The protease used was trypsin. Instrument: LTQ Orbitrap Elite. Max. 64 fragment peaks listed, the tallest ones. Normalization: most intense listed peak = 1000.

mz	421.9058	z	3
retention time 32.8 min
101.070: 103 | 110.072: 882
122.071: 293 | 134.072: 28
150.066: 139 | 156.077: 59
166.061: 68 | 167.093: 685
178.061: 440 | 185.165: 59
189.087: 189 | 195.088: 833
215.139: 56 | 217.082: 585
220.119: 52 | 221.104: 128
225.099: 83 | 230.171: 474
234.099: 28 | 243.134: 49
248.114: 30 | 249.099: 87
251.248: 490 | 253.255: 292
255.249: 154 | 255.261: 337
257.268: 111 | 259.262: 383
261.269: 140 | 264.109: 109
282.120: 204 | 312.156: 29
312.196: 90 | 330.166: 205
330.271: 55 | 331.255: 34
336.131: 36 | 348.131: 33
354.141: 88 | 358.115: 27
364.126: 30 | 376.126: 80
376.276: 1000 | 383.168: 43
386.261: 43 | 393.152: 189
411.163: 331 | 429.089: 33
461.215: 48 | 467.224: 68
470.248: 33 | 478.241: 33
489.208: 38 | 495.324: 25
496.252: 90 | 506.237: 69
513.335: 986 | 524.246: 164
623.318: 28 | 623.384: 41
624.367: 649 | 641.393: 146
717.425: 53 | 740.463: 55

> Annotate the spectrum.
376.276 -> y1 +K[TMT6plex] | 513.335 -> y2 +H | 641.393 -> y3 +Q | 740.463 -> y4 +V | 195.088 -> b2 +GH | 282.120 -> b3 +S | 411.163 -> b4 +E | 524.246 -> b5 +L | 623.318 -> b6 +V | 495.324 -> y2-H2O | 623.384 -> y3-H2O | 624.367 -> y3-NH3 | 264.109 -> b3-H2O | 393.152 -> b4-H2O | 506.237 -> b5-H2O | 167.093 -> a2 | 383.168 -> a4 | 496.252 -> a5 | 189.087 -> int. SE-CO | 215.139 -> int. EL-CO | 217.082 -> int. SE | 225.099 -> int. HS | 243.134 -> int. EL | 312.156 -> int. SEL-H2O | 330.166 -> int. SEL | 336.131 -> int. HSE-H2O | 354.141 -> int. HSE | 467.224 -> int. HSEL | 101.070 -> immonium Q | 110.072 -> immonium H | 230.171 -> cleaved tag

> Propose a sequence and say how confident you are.
  GHSELVQHK[TMT6plex] [0.99]

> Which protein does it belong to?
Betaine--homocysteine S-methyltransferase 1-like (A0A3Q2CUE2), residues 371 to 379 (not unique: other genes encoding it, 2).